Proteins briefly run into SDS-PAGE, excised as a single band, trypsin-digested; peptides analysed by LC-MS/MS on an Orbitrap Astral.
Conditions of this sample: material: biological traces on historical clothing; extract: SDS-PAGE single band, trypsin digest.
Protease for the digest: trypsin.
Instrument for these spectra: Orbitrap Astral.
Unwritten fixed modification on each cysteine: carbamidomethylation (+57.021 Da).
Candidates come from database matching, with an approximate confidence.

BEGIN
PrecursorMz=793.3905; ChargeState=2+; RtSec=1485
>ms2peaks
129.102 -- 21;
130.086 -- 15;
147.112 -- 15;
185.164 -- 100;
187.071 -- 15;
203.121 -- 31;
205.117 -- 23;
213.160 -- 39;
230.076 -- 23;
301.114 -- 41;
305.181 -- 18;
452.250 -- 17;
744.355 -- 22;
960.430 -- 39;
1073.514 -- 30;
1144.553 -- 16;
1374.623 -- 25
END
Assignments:
mz,ion
147.112,y1
305.181,y3
452.250,y4
744.355,y6
960.430,y8
1073.514,y9
1144.553,y10
213.160,b2
129.102,y1-H2O
130.086,y1-NH3
185.164,a2
187.071,int. DA
230.076,int. ND
301.114,int. NDA
Top hit: IVNDALDTEYFASK
Assignment confidence: 99%
Could also be: none found
PTMs: none
Elemental formula: C71H108N16O25
Theoretical neutral mass: 1584.7672 Da
Cleavages seen: 8 of 13
Observed mass: 1584.766 Da
Residues the ladder does not order: I1-V2, N3-D4, D7-T8, E9-Y10, A12-S13